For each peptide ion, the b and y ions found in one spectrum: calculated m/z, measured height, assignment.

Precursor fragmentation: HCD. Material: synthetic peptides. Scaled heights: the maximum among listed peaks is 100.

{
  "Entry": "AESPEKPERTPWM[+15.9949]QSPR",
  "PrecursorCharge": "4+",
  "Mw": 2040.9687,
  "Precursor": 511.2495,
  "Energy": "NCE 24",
  "peak_mz": [175.119, 201.087, 272.172, 288.119, 317.652, 359.204, 435.212, 459.219, 467.563, 470.233, 487.262, 510.261, 519.245, 553.275, 585.626, 587.793, 590.942, 614.637, 623.293, 634.298, 642.309, 652.314, 657.651, 700.841, 704.846, 764.888, 778.364, 829.409, 877.936],
  "ab": [1, 19, 1, 3, 1, 1, 1, 1, 1, 1, 2, 2, 1, 1, 23, 1, 1, 100, 1, 1, 1, 4, 11, 7, 1, 1, 1, 1, 1],
  "ion": ["y(1)", "b(2)", "y(2)", "b(3)", "y(5)++", "y(3)", "y(10)+++", "y(7)++", "y(11)+++", "b(12)+++", "y(4)", "y(12)+++", "b(13)+++", "y(13)+++", "y(14)+++", "y(9)++", "b(15)+++", "y(15)+++", "b(16)+++", "y(5)", "b(6)", "y(10)++", "y(16)+++", "y(11)++", "b(12)++", "y(12)++", "b(13)++", "y(13)++", "y(14)++"]
}

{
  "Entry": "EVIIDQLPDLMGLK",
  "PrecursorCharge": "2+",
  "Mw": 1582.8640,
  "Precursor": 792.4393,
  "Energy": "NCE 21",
  "peak_mz": [147.113, 229.118, 260.197, 317.218, 342.202, 455.286, 570.313, 621.842, 678.384, 698.372, 773.423, 811.456, 886.507, 1014.565, 1129.592, 1242.676, 1355.760],
  "ab": [21, 31, 22, 10, 47, 17, 6, 9, 28, 21, 100, 31, 25, 20, 54, 39, 9],
  "ion": ["y(1)", "b(2)", "y(2)", "y(3)", "b(3)", "b(4)", "b(5)", "y(11)++", "y(12)++", "b(6)", "y(7)", "b(7)", "y(8)", "y(9)", "y(10)", "y(11)", "y(12)"]
}

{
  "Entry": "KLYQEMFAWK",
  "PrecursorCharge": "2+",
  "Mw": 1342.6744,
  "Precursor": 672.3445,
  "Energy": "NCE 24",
  "peak_mz": [147.113, 242.186, 333.192, 404.229, 405.250, 551.298, 599.292, 662.351, 682.338, 793.391, 811.381, 939.439, 940.460, 1011.497, 1102.503, 1197.576, 1215.587],
  "ab": [26, 20, 27, 11, 9, 8, 4, 7, 18, 7, 19, 26, 25, 56, 100, 32, 64],
  "ion": ["y(1)", "b(2)", "y(2)", "y(3)", "b(3)", "y(4)", "b(9)++", "b(5)", "y(5)", "b(6)", "y(6)", "y(7)", "b(7)", "b(8)", "y(8)", "b(9)", "y(9)"]
}

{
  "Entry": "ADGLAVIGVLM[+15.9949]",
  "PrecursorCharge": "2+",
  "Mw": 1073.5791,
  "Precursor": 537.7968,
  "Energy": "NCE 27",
  "peak_mz": [166.053, 187.071, 244.093, 279.137, 357.177, 378.206, 428.214, 435.227, 527.282, 548.311, 640.366, 647.380, 697.388, 718.417, 796.456],
  "ab": [78, 7, 16, 100, 22, 6, 24, 43, 28, 71, 9, 14, 12, 10, 17],
  "ion": ["y(1)", "b(2)", "b(3)", "y(2)", "b(4)", "y(3)", "b(5)", "y(4)", "b(6)", "y(5)", "b(7)", "y(6)", "b(8)", "y(7)", "b(9)"]
}

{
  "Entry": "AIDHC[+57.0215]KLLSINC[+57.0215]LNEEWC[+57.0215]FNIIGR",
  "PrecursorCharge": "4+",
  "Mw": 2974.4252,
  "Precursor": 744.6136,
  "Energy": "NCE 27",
  "peak_mz": [175.119, 185.128, 232.140, 345.224, 360.214, 437.214, 440.229, 458.309, 475.904, 476.258, 519.774, 533.269, 551.613, 572.352, 576.316, 594.627, 633.337, 637.641, 699.668, 713.352, 719.420, 725.340, 769.895, 826.916, 838.424, 877.743, 879.451, 891.437, 934.445, 951.508, 955.959, 1038.540, 1048.998, 1065.530, 1129.014, 1151.624, 1194.572, 1259.569, 1265.667, 1323.615, 1425.698, 1437.658, 1538.782],
  "ab": [7, 4, 40, 48, 6, 3, 17, 28, 2, 5, 2, 16, 2, 57, 6, 11, 5, 2, 6, 17, 100, 4, 18, 20, 5, 3, 74, 36, 2, 14, 73, 3, 15, 39, 10, 5, 8, 3, 3, 3, 2, 2, 3],
  "ion": ["y(1)", "b(2)", "y(2)", "y(3)", "y(6)++", "b(4)", "y(7)++", "y(4)", "b(12)+++", "b(8)++", "b(9)++", "y(8)++", "b(14)+++", "y(5)", "b(10)++", "b(15)+++", "b(11)++", "b(16)+++", "b(17)+++", "b(12)++", "y(6)", "b(6)", "b(13)++", "b(14)++", "b(7)", "b(21)+++", "y(7)", "b(15)++", "b(23)+++", "b(8)", "b(16)++", "b(9)", "b(17)++", "y(8)", "b(18)++", "b(10)", "y(9)", "b(20)++", "b(11)", "y(10)", "b(12)", "y(11)", "b(13)"]
}

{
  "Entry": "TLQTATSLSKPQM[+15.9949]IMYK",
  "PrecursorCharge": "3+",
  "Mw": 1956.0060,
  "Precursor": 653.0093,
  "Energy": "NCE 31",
  "peak_mz": [147.113, 215.139, 310.176, 343.198, 441.217, 463.727, 527.775, 554.301, 571.291, 627.833, 671.349, 721.873, 757.391, 807.915, 871.944, 926.447, 1054.542, 1141.574, 1254.658, 1442.738],
  "ab": [38, 65, 31, 13, 15, 15, 5, 16, 22, 22, 50, 65, 42, 100, 70, 63, 12, 25, 9, 6],
  "ion": ["y(1)", "b(2)", "y(2)", "b(3)", "y(3)", "y(7)++", "y(8)++", "y(4)", "y(9)++", "y(10)++", "y(11)++", "y(12)++", "y(13)++", "y(14)++", "y(15)++", "y(7)", "y(8)", "y(9)", "y(10)", "y(12)"]
}

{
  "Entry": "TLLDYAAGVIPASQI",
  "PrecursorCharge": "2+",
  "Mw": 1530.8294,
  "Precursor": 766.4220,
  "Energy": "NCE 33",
  "peak_mz": [132.102, 215.139, 260.160, 328.223, 347.193, 418.230, 443.250, 515.282, 606.313, 628.366, 677.350, 748.388, 805.409, 904.477, 1017.562],
  "ab": [2, 17, 12, 5, 16, 3, 9, 100, 3, 22, 6, 7, 12, 19, 4],
  "ion": ["y(1)", "b(2)", "y(2)", "b(3)", "y(3)", "y(4)", "b(4)", "y(5)", "b(5)", "y(6)", "b(6)", "b(7)", "b(8)", "b(9)", "b(10)"]
}

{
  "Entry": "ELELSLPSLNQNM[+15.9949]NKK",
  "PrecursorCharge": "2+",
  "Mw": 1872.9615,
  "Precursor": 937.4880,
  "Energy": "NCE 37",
  "peak_mz": [147.113, 243.134, 275.208, 372.177, 389.251, 485.261, 536.286, 572.293, 595.303, 650.329, 651.845, 778.388, 892.431, 1005.515, 1092.547, 1189.599, 1302.683, 1389.715],
  "ab": [6, 100, 5, 54, 6, 6, 17, 7, 17, 13, 2, 3, 11, 6, 11, 60, 5, 7],
  "ion": ["y(1)", "b(2)", "y(2)", "b(3)", "y(3)", "b(4)", "y(4)", "b(5)", "y(10)++", "y(5)", "y(11)++", "y(6)", "y(7)", "y(8)", "y(9)", "y(10)", "y(11)", "y(12)"]
}

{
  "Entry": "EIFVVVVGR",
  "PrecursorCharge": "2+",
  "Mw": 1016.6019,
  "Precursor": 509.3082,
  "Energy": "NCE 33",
  "peak_mz": [175.119, 215.642, 232.140, 243.134, 265.176, 314.711, 331.209, 388.245, 390.202, 430.277, 489.271, 529.346, 588.339, 628.414, 775.482, 888.567],
  "ab": [5, 1, 8, 24, 1, 1, 15, 1, 11, 46, 3, 100, 1, 44, 70, 1],
  "ion": ["y(1)", "y(4)++", "y(2)", "b(2)", "y(5)++", "y(6)++", "y(3)", "y(7)++", "b(3)", "y(4)", "b(4)", "y(5)", "b(5)", "y(6)", "y(7)", "y(8)"]
}

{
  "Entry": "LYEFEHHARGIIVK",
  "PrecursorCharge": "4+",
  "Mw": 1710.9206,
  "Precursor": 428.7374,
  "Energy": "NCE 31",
  "peak_mz": [147.113, 246.181, 277.155, 344.214, 359.265, 378.758, 436.251, 447.288, 479.265, 515.817, 533.619, 580.338, 620.797, 653.873, 677.339, 718.394, 893.568],
  "ab": [79, 22, 12, 16, 6, 15, 25, 39, 20, 57, 45, 40, 38, 100, 41, 62, 14],
  "ion": ["y(1)", "y(2)", "b(2)", "y(9)+++", "y(3)", "y(7)++", "y(11)+++", "y(8)++", "y(12)+++", "y(9)++", "y(13)+++", "y(10)++", "b(10)++", "y(11)++", "b(11)++", "y(12)++", "y(8)"]
}

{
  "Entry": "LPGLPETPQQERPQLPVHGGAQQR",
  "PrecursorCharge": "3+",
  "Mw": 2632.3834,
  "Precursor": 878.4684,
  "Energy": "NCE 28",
  "peak_mz": [175.119, 211.144, 268.166, 377.191, 381.250, 475.252, 607.345, 673.857, 708.393, 722.400, 786.412, 786.921, 949.496, 963.506, 1014.030, 1078.551, 1127.078, 1183.620, 1212.130, 1260.657],
  "ab": [1, 4, 24, 1, 17, 1, 1, 1, 1, 2, 1, 1, 2, 17, 8, 4, 100, 2, 10, 2],
  "ion": ["y(1)", "b(2)", "b(3)", "y(7)++", "b(4)", "y(9)++", "b(6)", "b(12)++", "b(7)", "y(13)++", "b(14)++", "y(14)++", "y(9)", "y(17)++", "y(18)++", "y(19)++", "y(20)++", "y(21)++", "y(22)++", "y(23)++"]
}

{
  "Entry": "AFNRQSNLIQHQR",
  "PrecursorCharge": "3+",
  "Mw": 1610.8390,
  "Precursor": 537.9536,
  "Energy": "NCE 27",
  "peak_mz": [175.119, 219.113, 220.622, 284.651, 303.178, 341.193, 397.735, 409.699, 440.236, 454.757, 466.241, 489.257, 498.273, 522.783, 568.295, 586.812, 617.315, 640.353, 655.342, 681.379, 697.374, 704.347, 719.371, 770.908, 794.463, 818.390, 908.506, 931.474, 995.538, 1044.558, 1172.617],
  "ab": [8, 5, 7, 4, 14, 12, 7, 15, 34, 2, 34, 4, 4, 6, 100, 2, 4, 3, 6, 33, 27, 5, 19, 7, 7, 33, 2, 46, 1, 11, 6],
  "ion": ["y(1)", "b(2)", "y(3)++", "y(4)++", "y(2)", "y(5)++", "y(6)++", "b(7)++", "y(3)", "y(7)++", "b(8)++", "b(4)", "y(8)++", "b(9)++", "y(4)", "b(10)++", "b(5)", "y(10)++", "b(11)++", "y(5)", "y(11)++", "b(6)", "b(12)++", "y(12)++", "y(6)", "b(7)", "y(7)", "b(8)", "y(8)", "b(9)", "b(10)"]
}

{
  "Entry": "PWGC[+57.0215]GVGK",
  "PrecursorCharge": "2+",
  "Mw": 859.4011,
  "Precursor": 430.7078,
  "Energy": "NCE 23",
  "peak_mz": [147.113, 204.134, 284.139, 341.161, 577.276, 657.281, 763.356],
  "ab": [15, 15, 36, 5, 100, 11, 67],
  "ion": ["y(1)", "y(2)", "b(2)", "b(3)", "y(6)", "b(6)", "y(7)"]
}

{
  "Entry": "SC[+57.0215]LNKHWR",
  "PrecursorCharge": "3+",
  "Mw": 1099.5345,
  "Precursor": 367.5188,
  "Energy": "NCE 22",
  "peak_mz": [175.119, 248.070, 249.632, 313.680, 361.198, 370.701, 427.243, 498.257, 507.259, 626.352, 740.395],
  "ab": [18, 18, 14, 5, 20, 17, 100, 20, 50, 6, 3],
  "ion": ["y(1)", "b(2)", "y(3)++", "y(4)++", "y(2)", "y(5)++", "y(6)++", "y(3)", "y(7)++", "y(4)", "y(5)"]
}